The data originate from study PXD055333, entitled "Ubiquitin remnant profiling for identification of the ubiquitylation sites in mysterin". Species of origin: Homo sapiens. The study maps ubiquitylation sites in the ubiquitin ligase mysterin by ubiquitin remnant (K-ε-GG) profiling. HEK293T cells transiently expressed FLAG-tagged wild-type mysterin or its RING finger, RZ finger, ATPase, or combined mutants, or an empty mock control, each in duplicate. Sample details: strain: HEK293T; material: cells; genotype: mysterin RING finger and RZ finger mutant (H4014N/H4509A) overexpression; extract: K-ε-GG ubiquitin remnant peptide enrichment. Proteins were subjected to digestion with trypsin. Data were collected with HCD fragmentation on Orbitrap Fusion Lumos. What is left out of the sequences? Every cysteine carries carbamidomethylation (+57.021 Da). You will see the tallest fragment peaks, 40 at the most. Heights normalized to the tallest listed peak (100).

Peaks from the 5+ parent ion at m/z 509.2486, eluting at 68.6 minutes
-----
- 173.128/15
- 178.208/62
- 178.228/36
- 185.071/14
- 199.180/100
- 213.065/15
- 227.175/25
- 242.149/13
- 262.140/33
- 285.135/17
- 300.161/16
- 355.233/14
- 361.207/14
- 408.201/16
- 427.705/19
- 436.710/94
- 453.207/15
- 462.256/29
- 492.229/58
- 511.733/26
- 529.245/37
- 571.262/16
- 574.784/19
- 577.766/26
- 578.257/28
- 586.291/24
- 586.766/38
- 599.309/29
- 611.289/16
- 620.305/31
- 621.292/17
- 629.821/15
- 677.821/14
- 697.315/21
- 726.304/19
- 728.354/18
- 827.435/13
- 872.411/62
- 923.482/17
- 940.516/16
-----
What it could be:
1. LIQFHFHW[+3.9949]GSLDGQGSEHTVDK (moderate, 80%)
Measured neutral mass: 2541.207 Da
Fragment matches:
199.18,a2
227.18,b2
242.15,int IQ
262.14,y2
285.14,int FH
300.16,y5^2
355.23,b3
361.21,y3
408.20,y7^2
427.71,y8-H2O^2
436.71,y8^2
453.21,int HTVD
462.26,y4
492.23,y9-NH3^2
529.25,y10^2
577.77,y11-H2O^2
578.26,y11-NH3^2
586.77,y11^2
599.31,y5
620.31,b10-H2O^2
677.82,y13-H2O^2
728.35,y6
872.41,y8
923.48,b7